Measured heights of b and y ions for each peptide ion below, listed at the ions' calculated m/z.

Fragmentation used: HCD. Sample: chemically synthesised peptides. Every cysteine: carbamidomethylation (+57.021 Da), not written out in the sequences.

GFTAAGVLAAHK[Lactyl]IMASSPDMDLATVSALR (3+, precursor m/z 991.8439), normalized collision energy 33
* 1777.882 -> 9.2 y17
* 1664.798 -> 10.6 y16
* 1533.758 -> 9.8 y15
* 1511.804 -> 6.9 b15
* 1462.721 -> 20.7 y14
* 1440.767 -> 6.5 b14
* 1375.689 -> 21.1 y13
* 1309.726 -> 13.8 b13
* 1288.657 -> 100.0 y12
* 1196.642 -> 13.1 b12
* 1191.604 -> 12.5 y11
* 1076.577 -> 17.1 y10
* 945.536 -> 16.7 y9
* 830.509 -> 23.0 y8
* 717.425 -> 18.8 y7
* 646.388 -> 14.2 y6
* 644.832 -> 9.2 y12(2+)
* 604.309 -> 6.2 b7
* 448.219 -> 8.9 b5
* 446.272 -> 12.8 y4
* 377.182 -> 6.5 b4
* 359.240 -> 4.4 y3
* 306.145 -> 7.3 b3
* 288.203 -> 5.2 y2
* 205.097 -> 8.7 b2
* 175.119 -> 21.4 y1

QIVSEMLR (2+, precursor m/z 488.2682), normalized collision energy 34
* 847.471 -> 7.8 y7
* 734.387 -> 100.0 y6
* 635.318 -> 90.8 y5
* 548.286 -> 16.1 y4
* 419.243 -> 19.2 y3
* 341.218 -> 1.5 b3
* 288.203 -> 7.6 y2
* 242.150 -> 6.9 b2
* 175.119 -> 29.5 y1

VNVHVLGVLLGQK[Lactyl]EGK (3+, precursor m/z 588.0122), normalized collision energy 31
* 1100.631 -> 1.2 y10
* 1044.656 -> 5.5 b10
* 944.541 -> 17.8 y8
* 931.572 -> 37.6 b9
* 831.457 -> 47.6 y7
* 818.488 -> 100.0 b8
* 718.373 -> 98.6 y6
* 662.398 -> 11.8 b6
* 661.352 -> 10.8 y5
* 607.361 -> 1.0 y11(2+)
* 551.343 -> 9.6 b11(2+)
* 549.314 -> 63.2 b5
* 533.293 -> 21.0 y4
* 466.290 -> 7.2 b9(2+)
* 450.246 -> 26.5 b4
* 416.232 -> 19.3 y7(2+)
* 409.748 -> 15.1 b8(2+)
* 360.214 -> 17.4 b7(2+)
* 333.177 -> 21.0 y3
* 313.187 -> 18.9 b3
* 214.119 -> 6.2 b2
* 204.134 -> 19.6 y2
* 147.113 -> 86.9 y1

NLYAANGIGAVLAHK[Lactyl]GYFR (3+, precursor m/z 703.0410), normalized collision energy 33
* 1460.801 -> 13.4 y13
* 1403.779 -> 7.3 y12
* 1290.695 -> 100.0 y11
* 1233.674 -> 12.7 y10
* 1162.637 -> 41.8 y9
* 1063.568 -> 59.9 y8
* 950.484 -> 64.4 y7
* 940.494 -> 25.6 y17(2+)
* 879.447 -> 41.2 y6
* 858.963 -> 26.5 y16(2+)
* 823.444 -> 31.3 y15(2+)
* 787.926 -> 22.7 y14(2+)
* 742.388 -> 23.5 y5
* 730.904 -> 22.6 y13(2+)
* 702.393 -> 35.3 y12(2+)
* 645.851 -> 30.6 y11(2+)
* 581.822 -> 7.6 y9(2+)
* 542.272 -> 26.0 y4
* 532.288 -> 7.1 y8(2+)
* 485.251 -> 4.2 y3
* 475.746 -> 4.5 y7(2+)
* 440.227 -> 7.0 y6(2+)
* 391.198 -> 37.6 b3
* 322.187 -> 9.8 y2
* 228.134 -> 61.3 b2
* 175.119 -> 50.8 y1

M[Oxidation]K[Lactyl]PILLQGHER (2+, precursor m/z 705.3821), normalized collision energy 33
* 1262.722 -> 2.4 y10
* 1062.605 -> 100.0 y9
* 965.553 -> 4.0 y8
* 852.469 -> 17.4 y7
* 739.385 -> 13.1 y6
* 671.380 -> 1.1 b5
* 631.864 -> 1.2 y10(2+)
* 626.300 -> 8.5 y5
* 558.296 -> 2.2 b4
* 531.806 -> 9.2 y9(2+)
* 498.242 -> 5.1 y4
* 483.280 -> 1.5 y8(2+)
* 445.212 -> 2.3 b3
* 441.220 -> 0.8 y3
* 426.738 -> 1.4 y7(2+)
* 370.196 -> 1.2 y6(2+)
* 348.159 -> 14.8 b2
* 304.162 -> 1.3 y2
* 175.119 -> 6.8 y1

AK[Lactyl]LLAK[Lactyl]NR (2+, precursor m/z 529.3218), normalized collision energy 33
* 986.599 -> 0.7 y7
* 786.483 -> 100.0 y6
* 673.399 -> 61.9 y5
* 569.366 -> 0.5 b5
* 560.315 -> 37.2 y4
* 498.329 -> 2.1 b4
* 493.803 -> 1.3 y7(2+)
* 489.278 -> 11.7 y3
* 385.245 -> 19.1 b3
* 337.203 -> 0.7 y5(2+)
* 289.162 -> 5.4 y2
* 272.160 -> 52.6 b2
* 175.119 -> 9.2 y1

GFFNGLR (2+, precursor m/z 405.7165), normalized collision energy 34
* 606.336 -> 100.0 y5
* 459.267 -> 59.3 y4
* 352.166 -> 2.1 b3
* 345.224 -> 25.0 y3
* 288.203 -> 4.8 y2
* 205.097 -> 9.7 b2
* 175.119 -> 38.0 y1

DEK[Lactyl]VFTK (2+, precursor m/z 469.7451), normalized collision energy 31
* 823.456 -> 3.5 y6
* 694.413 -> 100.0 y5
* 691.330 -> 0.3 b5
* 544.261 -> 3.8 b4
* 494.297 -> 58.6 y4
* 445.193 -> 45.8 b3
* 412.232 -> 6.9 y6(2+)
* 395.229 -> 51.9 y3
* 347.710 -> 6.9 y5(2+)
* 346.169 -> 0.5 b5(2+)
* 248.160 -> 56.9 y2
* 245.077 -> 32.4 b2
* 147.113 -> 83.7 y1

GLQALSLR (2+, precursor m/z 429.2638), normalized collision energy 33
* 687.415 -> 73.8 y6
* 559.356 -> 100.0 y5
* 488.319 -> 51.0 y4
* 375.235 -> 56.7 y3
* 370.208 -> 4.5 b4
* 299.171 -> 12.9 b3
* 288.203 -> 17.1 y2
* 244.663 -> 5.8 y4(2+)
* 175.119 -> 57.1 y1
* 171.113 -> 32.1 b2

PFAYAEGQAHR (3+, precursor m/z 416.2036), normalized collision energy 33
* 931.438 -> 20.3 y8
* 768.375 -> 53.5 y7
* 697.338 -> 40.9 y6
* 568.295 -> 64.9 y5
* 550.266 -> 10.1 b5
* 511.274 -> 9.6 y4
* 479.229 -> 11.3 b4
* 466.223 -> 6.9 y8(2+)
* 384.691 -> 7.8 y7(2+)
* 383.215 -> 48.4 y3
* 316.166 -> 35.3 b3
* 312.178 -> 22.0 y2
* 245.128 -> 43.3 b2
* 175.119 -> 100.0 y1

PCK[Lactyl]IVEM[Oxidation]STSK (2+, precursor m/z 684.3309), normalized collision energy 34
* 1110.571 -> 60.6 y9
* 1033.469 -> 5.7 b8
* 910.455 -> 89.8 y8
* 797.371 -> 100.0 y7
* 698.303 -> 58.7 y6
* 569.260 -> 33.7 y5
* 422.225 -> 40.4 y4
* 399.189 -> 4.8 y7(2+)
* 335.193 -> 25.9 y3
* 234.145 -> 53.2 y2
* 147.113 -> 43.6 y1